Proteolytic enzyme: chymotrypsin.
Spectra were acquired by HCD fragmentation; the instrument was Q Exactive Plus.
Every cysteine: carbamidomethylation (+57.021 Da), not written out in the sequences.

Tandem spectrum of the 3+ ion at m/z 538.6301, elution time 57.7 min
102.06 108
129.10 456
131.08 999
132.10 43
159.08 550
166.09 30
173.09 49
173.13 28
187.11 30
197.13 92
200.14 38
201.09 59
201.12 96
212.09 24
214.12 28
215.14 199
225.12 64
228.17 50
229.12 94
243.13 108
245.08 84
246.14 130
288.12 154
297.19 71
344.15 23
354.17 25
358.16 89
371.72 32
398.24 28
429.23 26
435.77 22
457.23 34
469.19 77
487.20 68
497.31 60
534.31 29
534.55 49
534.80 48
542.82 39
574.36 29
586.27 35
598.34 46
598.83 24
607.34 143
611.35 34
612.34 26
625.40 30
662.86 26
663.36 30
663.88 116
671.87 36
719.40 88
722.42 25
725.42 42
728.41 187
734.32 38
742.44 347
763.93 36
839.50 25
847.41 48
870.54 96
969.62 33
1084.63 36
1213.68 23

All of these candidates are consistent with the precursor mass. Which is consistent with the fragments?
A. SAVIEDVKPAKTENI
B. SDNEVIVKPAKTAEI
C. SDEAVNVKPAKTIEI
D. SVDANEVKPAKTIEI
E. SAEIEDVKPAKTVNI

Candidate E. The number of matched b and y ions is 5 for A, 2 for B, 2 for C, 3 for D and 17 for E.

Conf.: 0.99
Matched peaks: a2 131.08, b2 159.08, y7 742.44, internal EI-CO 215.14, y13 2+ 728.41, b3 288.12, y11 2+ 607.34, y2 246.14, y12 2+ 663.88, immonium E 102.06, internal EI 243.13, internal TV 201.12, y8 870.54, y2-NH3 229.12, internal IED 358.16, y13-H2O 2+ 719.40, internal ED 245.08, internal KPA 297.19, internal EIED 487.20, internal EI-H2O 225.12, internal PAKTV 497.31, internal AE 201.09, internal VK 228.17, internal AE-CO 173.09, y11-H2O 2+ 598.34, y1 132.10, y7-NH3 725.42, y10 2+ 542.82, internal AK 200.14, y14 2+ 763.93, y10 1084.63, internal PAKTVN 611.35, internal IEDV 457.23, y9 969.62, y7 2+ 371.72, y10-NH3 2+ 534.31, y5 574.36, internal PAKT 398.24, internal TV-CO 173.13, internal VN 214.12, y4-NH3 429.23, y11-NH3 2+ 598.83, y11 1213.68, internal EDV 344.15, y8 2+ 435.77